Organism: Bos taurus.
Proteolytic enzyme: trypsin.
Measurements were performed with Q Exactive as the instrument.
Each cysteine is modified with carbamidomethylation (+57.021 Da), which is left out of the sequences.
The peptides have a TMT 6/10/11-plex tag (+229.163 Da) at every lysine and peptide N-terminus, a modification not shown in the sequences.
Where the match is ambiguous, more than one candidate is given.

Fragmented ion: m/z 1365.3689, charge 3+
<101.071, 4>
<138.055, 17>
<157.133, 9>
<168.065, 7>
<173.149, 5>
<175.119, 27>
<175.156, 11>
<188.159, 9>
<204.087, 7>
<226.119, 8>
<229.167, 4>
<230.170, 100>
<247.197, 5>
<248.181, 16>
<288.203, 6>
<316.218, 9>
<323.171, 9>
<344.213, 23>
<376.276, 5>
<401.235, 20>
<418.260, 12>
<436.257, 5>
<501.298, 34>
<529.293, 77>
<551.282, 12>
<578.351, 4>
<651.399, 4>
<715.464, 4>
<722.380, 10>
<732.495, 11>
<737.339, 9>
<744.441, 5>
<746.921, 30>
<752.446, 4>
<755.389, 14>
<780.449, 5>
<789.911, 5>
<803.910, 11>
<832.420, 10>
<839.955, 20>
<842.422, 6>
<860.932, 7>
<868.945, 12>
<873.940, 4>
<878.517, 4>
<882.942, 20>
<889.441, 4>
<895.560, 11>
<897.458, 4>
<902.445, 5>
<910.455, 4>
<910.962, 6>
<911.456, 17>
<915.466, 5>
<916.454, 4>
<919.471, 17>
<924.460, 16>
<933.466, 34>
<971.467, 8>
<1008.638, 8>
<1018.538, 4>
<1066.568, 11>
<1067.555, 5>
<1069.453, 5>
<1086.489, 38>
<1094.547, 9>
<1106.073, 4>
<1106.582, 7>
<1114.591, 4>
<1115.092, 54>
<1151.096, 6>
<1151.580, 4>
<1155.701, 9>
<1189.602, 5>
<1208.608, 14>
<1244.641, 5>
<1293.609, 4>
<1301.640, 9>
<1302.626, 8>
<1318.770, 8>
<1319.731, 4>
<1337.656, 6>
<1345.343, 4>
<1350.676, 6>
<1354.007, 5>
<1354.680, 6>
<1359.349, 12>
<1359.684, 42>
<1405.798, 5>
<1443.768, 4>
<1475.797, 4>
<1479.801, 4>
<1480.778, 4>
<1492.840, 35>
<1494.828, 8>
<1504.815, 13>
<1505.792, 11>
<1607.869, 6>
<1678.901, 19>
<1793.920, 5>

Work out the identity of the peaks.
101.07 is imm(Q) | 175.12 is y1 | 226.12 is internal QP | 230.17 is whole tag | 288.20 is y2 | 316.22 is a1 | 323.17 is internal PPQ | 344.21 is b1 | 401.24 is b2 | 436.26 is internal PPQL | 501.30 is a3 | 529.29 is b3 | 551.28 is internal PPQLD | 578.35 is y7(2+) | 715.46 is y4-NH3 | 722.38 is b9(2+) | 732.50 is y4 | 746.92 is y10(2+) | 755.39 is b5 | 803.91 is b10(2+) | 832.42 is b11(2+) | 839.96 is y12(2+) | 842.42 is b6 | 873.94 is b12-H2O(2+) | 878.52 is y5-NH3 | 882.94 is b12(2+) | 895.56 is y5 | 897.46 is y13(2+) | 915.47 is internal PESEDK | 924.46 is b13-H2O(2+) | 933.47 is b13(2+) | 971.47 is b7 | 1008.64 is y6 | 1066.57 is y16(2+) | 1069.45 is b8-NH3 | 1086.49 is b8 | 1094.55 is b16(2+) | 1106.07 is y17-H2O(2+) | 1106.58 is y17-NH3(2+) | 1115.09 is y17(2+) | 1151.10 is b17(2+) | 1155.70 is y7 | 1208.61 is b18(2+) | 1244.64 is y20(2+) | 1301.64 is b20(2+) | 1318.77 is y8 | 1359.35 is parent-H2O(3+) | 1359.68 is parent-NH3(3+) | 1405.80 is y9 | 1443.77 is b9 | 1475.80 is y10-NH3 | 1492.84 is y10 | 1504.82 is y22(2+) | 1607.87 is y11 | 1678.90 is y12 | 1793.92 is y13

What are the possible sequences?
NGQPESEDKYGTTPPQLDADSSYFLYSKLR
ID confidence: 0.99